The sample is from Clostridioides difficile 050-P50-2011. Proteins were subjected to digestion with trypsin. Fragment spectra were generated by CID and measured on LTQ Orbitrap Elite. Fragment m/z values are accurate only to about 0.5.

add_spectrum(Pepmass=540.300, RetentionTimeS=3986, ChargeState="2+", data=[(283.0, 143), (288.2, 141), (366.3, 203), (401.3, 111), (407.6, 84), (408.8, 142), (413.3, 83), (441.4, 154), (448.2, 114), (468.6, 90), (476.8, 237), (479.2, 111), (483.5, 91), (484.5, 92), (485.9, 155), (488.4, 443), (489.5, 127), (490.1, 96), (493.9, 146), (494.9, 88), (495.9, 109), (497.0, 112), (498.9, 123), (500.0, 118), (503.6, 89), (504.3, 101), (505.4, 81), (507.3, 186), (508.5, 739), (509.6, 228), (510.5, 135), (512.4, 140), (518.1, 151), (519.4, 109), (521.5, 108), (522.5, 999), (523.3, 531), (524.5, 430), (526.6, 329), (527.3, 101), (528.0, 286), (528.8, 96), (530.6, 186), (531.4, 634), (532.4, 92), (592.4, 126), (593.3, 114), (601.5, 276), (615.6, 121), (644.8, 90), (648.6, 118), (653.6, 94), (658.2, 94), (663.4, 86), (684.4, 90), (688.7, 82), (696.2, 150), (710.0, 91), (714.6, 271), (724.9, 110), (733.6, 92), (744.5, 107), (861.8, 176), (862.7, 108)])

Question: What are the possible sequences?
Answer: M(+15.99)AM(+15.99)LLSLLR (99%)

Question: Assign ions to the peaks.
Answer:
- y2, 288.2
- b3, 366.3
- y4, 488.4
- y4 isotope, 489.5
- precursor-H2O 2+, 531.4
- b5, 592.4
- y5, 601.5
- y6, 714.6
- y7, 861.8
- y7 isotope, 862.7

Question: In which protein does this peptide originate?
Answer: Multidrug export protein MepA (KRQ00_002873, A0A9P3TUJ5), residues 389 to 397; number of other genes with the same peptide: 3.

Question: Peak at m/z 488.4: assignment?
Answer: m/z 488.4 is labelled y4, which refers to the last 4 residues (SLLR), charge 1+.

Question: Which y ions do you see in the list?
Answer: y2, y4, y5, y6 and y7.